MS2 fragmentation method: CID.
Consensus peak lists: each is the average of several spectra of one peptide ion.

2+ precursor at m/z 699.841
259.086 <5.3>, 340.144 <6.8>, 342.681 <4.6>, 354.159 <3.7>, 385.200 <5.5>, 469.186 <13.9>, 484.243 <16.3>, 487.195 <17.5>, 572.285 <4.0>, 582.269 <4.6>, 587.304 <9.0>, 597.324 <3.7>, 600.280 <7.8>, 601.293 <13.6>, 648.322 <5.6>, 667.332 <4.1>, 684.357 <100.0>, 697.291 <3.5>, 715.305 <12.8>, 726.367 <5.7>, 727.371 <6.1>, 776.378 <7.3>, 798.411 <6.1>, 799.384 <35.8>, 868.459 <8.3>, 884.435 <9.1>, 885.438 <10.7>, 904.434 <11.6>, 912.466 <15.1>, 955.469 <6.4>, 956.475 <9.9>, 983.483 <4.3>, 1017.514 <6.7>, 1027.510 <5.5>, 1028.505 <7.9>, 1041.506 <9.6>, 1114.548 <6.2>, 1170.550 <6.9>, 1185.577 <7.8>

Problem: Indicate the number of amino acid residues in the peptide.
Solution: 12 residues.

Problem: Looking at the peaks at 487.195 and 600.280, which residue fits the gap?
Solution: Observed difference: 113.085. Matching residue: leucine or isoleucine (L/I). Residue mass: 113.084.

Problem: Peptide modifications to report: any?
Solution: No reportable modification.

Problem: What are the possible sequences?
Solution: EVEELDPPSEVR (confident, 99%)

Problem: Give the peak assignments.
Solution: y6 at 684.357; y7 at 799.384; b4 at 487.195; y8 at 912.466; b4-H2O at 469.186; b6 at 715.305; y9 at 1041.506; y5 at 587.304; b5 at 600.280; y10 at 1170.550; b3-H2O at 340.144; internal EE at 259.086; b5-H2O at 582.269; y6(2+) at 342.681; y6-NH3 at 667.332; a5 at 572.285; b6-H2O at 697.291

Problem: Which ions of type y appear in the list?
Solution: y5, y6, y7, y8, y9 and y10.

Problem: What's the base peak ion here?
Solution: mz=684.357; ion=y6; description=the last 6 residues (PPSEVR), charge 1+